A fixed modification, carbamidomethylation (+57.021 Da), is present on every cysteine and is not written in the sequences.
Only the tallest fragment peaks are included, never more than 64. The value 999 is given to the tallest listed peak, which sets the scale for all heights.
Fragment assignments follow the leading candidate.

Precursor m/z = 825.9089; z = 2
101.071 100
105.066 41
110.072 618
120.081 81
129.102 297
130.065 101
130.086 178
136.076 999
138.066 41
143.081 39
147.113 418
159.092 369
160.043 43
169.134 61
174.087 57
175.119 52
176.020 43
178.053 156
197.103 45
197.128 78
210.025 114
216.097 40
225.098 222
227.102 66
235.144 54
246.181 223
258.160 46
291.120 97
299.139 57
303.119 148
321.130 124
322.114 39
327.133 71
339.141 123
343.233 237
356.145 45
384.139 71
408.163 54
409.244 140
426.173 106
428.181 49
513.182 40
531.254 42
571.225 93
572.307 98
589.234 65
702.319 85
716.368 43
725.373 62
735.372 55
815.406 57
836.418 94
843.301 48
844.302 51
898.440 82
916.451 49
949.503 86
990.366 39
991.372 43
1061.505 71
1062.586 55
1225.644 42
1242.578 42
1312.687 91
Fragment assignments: 110.072 = H immonium, 129.102 = y1-18, 130.086 = y1-17, 136.076 = Y immonium, 147.113 = y1, 174.087 = a2, 197.103 = internal-SH-28, 225.098 = internal-SH, 246.181 = y2, 299.139 = internal-YY-28, 321.130 = b3-18, 322.114 = b3-17, 327.133 = internal-YY, 339.141 = b3, 408.163 = b4-18, 409.244 = y3, 426.173 = b4, 428.181 = internal-TYY, 531.254 = b9-18^2, 571.225 = b5-18, 572.307 = y4, 589.234 = b5, 702.319 = b6, 716.368 = y11-18^2, 725.373 = y11^2, 735.372 = y5, 815.406 = b7, 836.418 = y6, 898.440 = b8-18, 916.451 = b8, 949.503 = y7, 1061.505 = b9-18, 1062.586 = y8, 1225.644 = y9, 1242.578 = b10, 1312.687 = y10
Sequences that fit: {"NSHSYIITYYYVK": "99%"}
Elemental formula: C79H111N17O22; Theoretical neutral mass: 1649.8090 Da; Matched intensity: 68%; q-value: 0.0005; Observed mass: 1649.803 Da; Order taken from the database: N1-S2

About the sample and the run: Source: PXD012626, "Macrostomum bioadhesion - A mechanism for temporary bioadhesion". Organism: Macrostomum lignano. The protease used was trypsin. Spectra were recorded on Q Exactive using HCD fragmentation.